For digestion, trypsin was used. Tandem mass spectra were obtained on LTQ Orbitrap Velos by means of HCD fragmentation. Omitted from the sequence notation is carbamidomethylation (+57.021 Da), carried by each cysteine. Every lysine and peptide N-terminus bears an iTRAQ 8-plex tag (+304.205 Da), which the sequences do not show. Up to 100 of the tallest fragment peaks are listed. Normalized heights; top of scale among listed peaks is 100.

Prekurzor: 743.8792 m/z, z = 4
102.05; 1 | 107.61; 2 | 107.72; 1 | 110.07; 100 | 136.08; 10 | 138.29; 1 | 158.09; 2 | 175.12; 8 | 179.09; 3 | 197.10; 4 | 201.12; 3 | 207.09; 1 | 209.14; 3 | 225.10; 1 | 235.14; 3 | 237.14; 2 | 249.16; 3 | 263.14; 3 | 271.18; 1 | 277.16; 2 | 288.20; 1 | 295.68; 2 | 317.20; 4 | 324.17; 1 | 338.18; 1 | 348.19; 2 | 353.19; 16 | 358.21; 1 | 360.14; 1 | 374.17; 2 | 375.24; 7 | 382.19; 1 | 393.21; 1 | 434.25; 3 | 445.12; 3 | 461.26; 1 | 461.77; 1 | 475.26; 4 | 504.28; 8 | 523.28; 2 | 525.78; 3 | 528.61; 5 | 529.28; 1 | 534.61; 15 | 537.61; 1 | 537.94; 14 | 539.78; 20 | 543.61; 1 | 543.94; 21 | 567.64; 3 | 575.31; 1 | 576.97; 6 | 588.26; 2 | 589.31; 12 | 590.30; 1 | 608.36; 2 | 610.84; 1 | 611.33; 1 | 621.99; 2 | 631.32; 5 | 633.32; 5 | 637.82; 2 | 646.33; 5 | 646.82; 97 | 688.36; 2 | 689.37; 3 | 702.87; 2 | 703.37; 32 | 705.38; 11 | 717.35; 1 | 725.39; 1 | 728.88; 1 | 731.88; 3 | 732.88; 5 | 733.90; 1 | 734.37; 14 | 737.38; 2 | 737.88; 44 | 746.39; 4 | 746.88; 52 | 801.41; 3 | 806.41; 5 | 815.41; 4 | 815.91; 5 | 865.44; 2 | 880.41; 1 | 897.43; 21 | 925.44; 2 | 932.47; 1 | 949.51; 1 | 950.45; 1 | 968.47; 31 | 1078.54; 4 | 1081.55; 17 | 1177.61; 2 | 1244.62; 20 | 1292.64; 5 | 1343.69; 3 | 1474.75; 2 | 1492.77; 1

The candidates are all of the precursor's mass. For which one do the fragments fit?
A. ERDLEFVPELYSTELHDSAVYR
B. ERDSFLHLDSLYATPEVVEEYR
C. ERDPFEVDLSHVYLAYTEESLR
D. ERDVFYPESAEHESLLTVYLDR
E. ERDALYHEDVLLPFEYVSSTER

(C)
Series b and y, matched ions: 6 for A, 6 for B, 29 for C, 7 for D and 6 for E.

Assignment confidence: near certain, 99%
Fragment matches: immonium H 110.07; b8++ 646.82; b10++ 746.88; b10-H2O++ 737.88; b9++ 703.37; y8+ 968.47; y7+ 897.43; b11+++ 543.94; y10+ 1244.62; b6++ 539.78; y9+ 1081.55; b3++ 353.19; y6+ 734.37; b7++ 589.31; b3+ 705.38; immonium Y 136.08; y4+ 504.28; y1+ 175.12; y3+ 375.24; b12+++ 576.97; y5+ 633.32; b13+++ 631.32; b11++ iso1 815.91; b8+ 1292.64; b11-H2O++ 806.41; int. SH-CO 197.10; b11++ 815.41; b6+ 1078.54; b5++ 475.26; y11+ 1343.69; y12-H2O++ 731.88; int. LS 201.12; int. VY-CO 235.14; int. VY 263.14; int. YL-CO 249.16; b1+ 434.25; int. HV-CO 209.14; b3-NH3+ 688.36; b10-H2O+ 1474.75; int. HV 237.14; int. YL 277.16; b8-H2O++ 637.82; y1-NH3+ 158.09; int. PFEVD 588.26; b2++ 295.68; int. YLA 348.19; b7+ 1177.61; int. PFE 374.17; b10+ 1492.77; b4-NH3++ 393.21; y2-NH3+ 271.18; y2+ 288.20; int. LSH 338.18; int. TEE 360.14; int. SHV 324.17; b5-NH3+ 932.47; y3-NH3+ 358.21; int. SH 225.10; immonium E 102.05; int. SH-H2O 207.09; y8-H2O+ 950.45; y7-NH3+ 880.41